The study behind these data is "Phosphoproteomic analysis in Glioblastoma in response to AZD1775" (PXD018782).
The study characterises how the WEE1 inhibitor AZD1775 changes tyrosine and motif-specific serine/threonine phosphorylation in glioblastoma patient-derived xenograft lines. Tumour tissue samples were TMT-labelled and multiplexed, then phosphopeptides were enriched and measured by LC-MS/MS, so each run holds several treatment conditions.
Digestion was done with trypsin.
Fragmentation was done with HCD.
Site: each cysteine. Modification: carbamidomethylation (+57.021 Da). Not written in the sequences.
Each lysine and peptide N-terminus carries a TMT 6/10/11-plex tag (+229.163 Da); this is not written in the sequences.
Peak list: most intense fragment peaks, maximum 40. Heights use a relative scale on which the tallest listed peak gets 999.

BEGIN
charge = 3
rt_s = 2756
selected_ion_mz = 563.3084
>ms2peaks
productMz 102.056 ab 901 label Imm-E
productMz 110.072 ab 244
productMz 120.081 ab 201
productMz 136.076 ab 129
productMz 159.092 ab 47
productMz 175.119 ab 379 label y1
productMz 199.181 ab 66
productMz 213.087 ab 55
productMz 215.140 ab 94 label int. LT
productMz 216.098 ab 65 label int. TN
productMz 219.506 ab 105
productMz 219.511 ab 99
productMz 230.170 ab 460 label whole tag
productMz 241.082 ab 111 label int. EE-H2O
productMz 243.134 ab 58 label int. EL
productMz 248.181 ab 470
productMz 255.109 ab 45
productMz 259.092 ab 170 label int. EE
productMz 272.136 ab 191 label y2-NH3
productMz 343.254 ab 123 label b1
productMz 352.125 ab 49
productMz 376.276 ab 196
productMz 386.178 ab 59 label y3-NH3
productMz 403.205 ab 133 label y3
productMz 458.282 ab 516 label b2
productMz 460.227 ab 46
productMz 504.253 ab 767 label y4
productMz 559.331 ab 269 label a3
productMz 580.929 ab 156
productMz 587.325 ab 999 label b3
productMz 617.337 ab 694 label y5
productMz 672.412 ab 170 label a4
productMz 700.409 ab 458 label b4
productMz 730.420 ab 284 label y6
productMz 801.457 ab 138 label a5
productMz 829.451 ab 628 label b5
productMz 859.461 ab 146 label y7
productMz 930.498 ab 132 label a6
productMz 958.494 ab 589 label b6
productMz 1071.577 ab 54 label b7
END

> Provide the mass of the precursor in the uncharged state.
The neutral mass is 1686.903 Da, from (m/z − 1.00728) × 3.

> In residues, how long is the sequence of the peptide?
Peptide length = 12 residues.

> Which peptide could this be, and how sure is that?
LDELEELLTNNR
Assignment confidence: confident, 99%

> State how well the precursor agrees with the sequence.
The error is +2.5 ppm, given a calculated m/z of 563.3070.

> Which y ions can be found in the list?
y1, y3, y4, y5, y6 and y7.

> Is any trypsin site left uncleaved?
None.

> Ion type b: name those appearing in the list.
b1, b2, b3, b4, b5, b6 and b7.